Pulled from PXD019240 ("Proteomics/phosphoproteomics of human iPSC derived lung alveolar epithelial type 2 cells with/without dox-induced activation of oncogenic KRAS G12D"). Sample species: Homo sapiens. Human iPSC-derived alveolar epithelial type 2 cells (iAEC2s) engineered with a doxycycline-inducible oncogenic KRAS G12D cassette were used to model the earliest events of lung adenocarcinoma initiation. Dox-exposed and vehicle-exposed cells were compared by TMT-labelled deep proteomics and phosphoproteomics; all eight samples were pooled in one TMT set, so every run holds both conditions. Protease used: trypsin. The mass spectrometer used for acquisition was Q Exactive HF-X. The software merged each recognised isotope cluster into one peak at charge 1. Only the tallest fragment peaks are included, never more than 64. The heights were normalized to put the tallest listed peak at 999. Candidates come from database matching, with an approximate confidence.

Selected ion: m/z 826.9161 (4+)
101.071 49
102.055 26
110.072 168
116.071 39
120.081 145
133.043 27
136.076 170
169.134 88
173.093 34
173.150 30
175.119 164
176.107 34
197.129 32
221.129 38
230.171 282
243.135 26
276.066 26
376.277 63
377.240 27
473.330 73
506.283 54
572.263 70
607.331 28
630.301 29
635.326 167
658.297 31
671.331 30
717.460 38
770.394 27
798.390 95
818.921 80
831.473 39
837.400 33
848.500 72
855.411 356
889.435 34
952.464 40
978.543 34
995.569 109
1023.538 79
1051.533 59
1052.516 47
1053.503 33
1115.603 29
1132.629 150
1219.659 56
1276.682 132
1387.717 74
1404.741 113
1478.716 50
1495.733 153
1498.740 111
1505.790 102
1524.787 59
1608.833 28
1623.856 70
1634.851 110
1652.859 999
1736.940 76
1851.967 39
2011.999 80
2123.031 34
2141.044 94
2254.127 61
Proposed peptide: [TMT6plex]-FEEYGPVIEC[Carbamidomethyl]DIVK[TMT6plex]DYAFVHMER
Confidence: 0.99
Monoisotopic mass: 3303.6350 Da; Mass error: +0.1 ppm; Intensity explained: 45%; Bonds covered: 17 of 22; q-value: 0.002
Marked peaks: 175.12 y1; 572.26 y4; 671.33 y5; 889.44 y7; 1524.79 y10; 1623.86 y11; 1736.94 y12; 1851.97 y13; 2012.00 y14; 2141.04 y15; 2254.13 y16; 377.24 b1; 506.28 b2; 635.33 b3; 798.39 b4; 855.41 b5; 952.46 b6; 1051.53 b7; 2123.03 y15-H2O; 837.40 b5-H2O; 607.33 a3; 770.39 a4; 1023.54 a7; 102.06 immonium E; 110.07 immonium H; 120.08 immonium F; 133.04 immonium C(cam); 136.08 immonium Y; 230.17 intact tag